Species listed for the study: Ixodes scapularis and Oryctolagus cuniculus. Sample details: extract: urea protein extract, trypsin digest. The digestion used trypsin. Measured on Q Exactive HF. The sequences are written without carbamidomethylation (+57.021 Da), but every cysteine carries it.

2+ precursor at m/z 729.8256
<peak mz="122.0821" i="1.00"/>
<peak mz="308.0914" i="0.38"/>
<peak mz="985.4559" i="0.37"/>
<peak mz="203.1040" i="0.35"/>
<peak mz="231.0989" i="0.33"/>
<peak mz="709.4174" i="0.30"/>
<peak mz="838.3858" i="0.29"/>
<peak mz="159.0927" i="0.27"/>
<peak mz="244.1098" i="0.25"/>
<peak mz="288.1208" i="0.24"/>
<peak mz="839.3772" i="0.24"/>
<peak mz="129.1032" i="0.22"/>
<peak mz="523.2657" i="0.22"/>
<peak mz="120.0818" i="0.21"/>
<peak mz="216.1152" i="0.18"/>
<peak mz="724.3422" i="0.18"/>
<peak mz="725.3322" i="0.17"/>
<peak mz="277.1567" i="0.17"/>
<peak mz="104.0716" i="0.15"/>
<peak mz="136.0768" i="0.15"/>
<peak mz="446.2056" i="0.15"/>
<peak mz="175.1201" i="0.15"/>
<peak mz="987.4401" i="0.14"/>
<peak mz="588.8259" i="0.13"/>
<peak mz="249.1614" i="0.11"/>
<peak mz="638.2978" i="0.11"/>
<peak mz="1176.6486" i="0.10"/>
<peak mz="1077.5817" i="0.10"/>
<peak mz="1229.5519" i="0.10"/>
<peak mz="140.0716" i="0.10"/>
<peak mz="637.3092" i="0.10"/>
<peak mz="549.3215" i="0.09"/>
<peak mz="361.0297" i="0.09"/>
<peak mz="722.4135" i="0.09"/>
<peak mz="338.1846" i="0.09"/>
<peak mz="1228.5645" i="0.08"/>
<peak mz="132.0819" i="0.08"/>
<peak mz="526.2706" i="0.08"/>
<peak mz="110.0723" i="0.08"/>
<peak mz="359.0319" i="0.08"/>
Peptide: TEGWFNSNGQYR - 99%
Modifications: none
Calculated mass: 1457.6324 Da
Precursor mass error: +2.9 ppm
Bond coverage: 9 of 11
Protein: Secreted protein, putative (8038114, B7Q9Z8)
Protein positions: 99-110
Protein's organism: Ixodes scapularis
Neutral mass: 1457.637 Da
Fragment annotation:
120.08 → immonium F
136.08 → immonium Y
159.09 → immonium W
175.12 → y1
203.10 → a2
231.10 → b2
288.12 → b3
338.18 → y2
523.27 → y4
637.31 → y5
724.34 → y6
838.39 → y7
985.46 → y8
1228.56 → y10